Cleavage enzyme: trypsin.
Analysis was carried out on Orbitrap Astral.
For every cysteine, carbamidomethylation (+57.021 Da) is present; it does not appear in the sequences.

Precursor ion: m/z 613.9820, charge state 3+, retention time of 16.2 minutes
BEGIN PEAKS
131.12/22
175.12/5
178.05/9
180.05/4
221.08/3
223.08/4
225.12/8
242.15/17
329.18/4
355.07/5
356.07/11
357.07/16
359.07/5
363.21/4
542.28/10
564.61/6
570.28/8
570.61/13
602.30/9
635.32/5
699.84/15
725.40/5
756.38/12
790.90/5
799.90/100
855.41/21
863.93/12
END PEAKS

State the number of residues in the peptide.
17 amino acid residues.

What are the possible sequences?
LQSLEADRSDATGHALR (prob. 99%)

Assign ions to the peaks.
175.12 is y1, 225.12 is b2-NH3, 242.15 is b2, 329.18 is b3, 363.21 is y7^2+, 542.28 is y10^2+, 635.32 is y12^2+, 699.84 is y13^2+, 725.40 is y7, 756.38 is y14^2+, 790.90 is y15-H2O^2+, 799.90 is y15^2+, 855.41 is y16-NH3^2+, 863.93 is y16^2+

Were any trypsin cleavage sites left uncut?
missed=1; after R8.

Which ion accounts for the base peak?
The ion observed at m/z 799.90 is y15^2+. It represents the last 15 residues (SLEADRSDATGHALR), charge 2+.

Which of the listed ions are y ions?
y1, y7, y10, y12, y13, y14, y15 and y16.

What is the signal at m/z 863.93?
m/z 863.93 = y16^2+; the last 16 residues (QSLEADRSDATGHALR), charge 2+.